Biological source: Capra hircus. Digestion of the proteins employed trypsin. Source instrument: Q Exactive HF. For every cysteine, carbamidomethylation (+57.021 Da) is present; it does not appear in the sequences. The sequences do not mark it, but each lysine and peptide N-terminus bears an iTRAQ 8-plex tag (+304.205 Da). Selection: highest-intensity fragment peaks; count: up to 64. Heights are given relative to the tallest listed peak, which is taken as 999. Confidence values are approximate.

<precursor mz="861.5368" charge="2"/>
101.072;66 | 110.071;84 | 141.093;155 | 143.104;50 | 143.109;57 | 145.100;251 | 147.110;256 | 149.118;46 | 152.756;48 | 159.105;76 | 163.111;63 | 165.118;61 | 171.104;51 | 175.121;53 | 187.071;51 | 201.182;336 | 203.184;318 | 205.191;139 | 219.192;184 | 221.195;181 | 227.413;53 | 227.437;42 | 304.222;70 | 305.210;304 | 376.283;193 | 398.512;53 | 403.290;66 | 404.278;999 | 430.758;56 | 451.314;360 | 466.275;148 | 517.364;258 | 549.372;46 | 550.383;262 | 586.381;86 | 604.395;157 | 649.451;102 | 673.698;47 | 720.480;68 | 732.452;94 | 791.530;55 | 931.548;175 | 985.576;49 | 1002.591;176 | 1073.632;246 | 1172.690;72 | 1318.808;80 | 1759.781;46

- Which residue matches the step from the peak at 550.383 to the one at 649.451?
  Measured gap 99.068 versus residue mass 99.068: a match to valine (V).

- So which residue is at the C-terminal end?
  The residue is lysine (K).

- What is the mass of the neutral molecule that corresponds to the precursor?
  1721.059 Da, where the mass equals 2 times (m/z − 1.00728).

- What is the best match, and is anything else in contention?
  VLSQQAAAVVK
Confidence: high

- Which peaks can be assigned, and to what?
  {"101.072": "imm(Q)", "305.210": "tag ion", "376.283": "a1", "404.278": "b1", "451.314": "y1", "517.364": "b2", "550.383": "y2", "586.381": "b3-H2O", "604.395": "b3", "649.451": "y3", "720.480": "y4", "732.452": "b4", "791.530": "y5", "931.548": "b6", "985.576": "b7-NH3", "1002.591": "b7", "1073.632": "b8", "1172.690": "b9", "1318.808": "y10"}

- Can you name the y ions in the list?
  y1, y2, y3, y4, y5 and y10.

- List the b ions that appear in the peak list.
  b1, b2, b3, b4, b6, b7, b8 and b9.

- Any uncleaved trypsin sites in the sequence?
  Count: 0.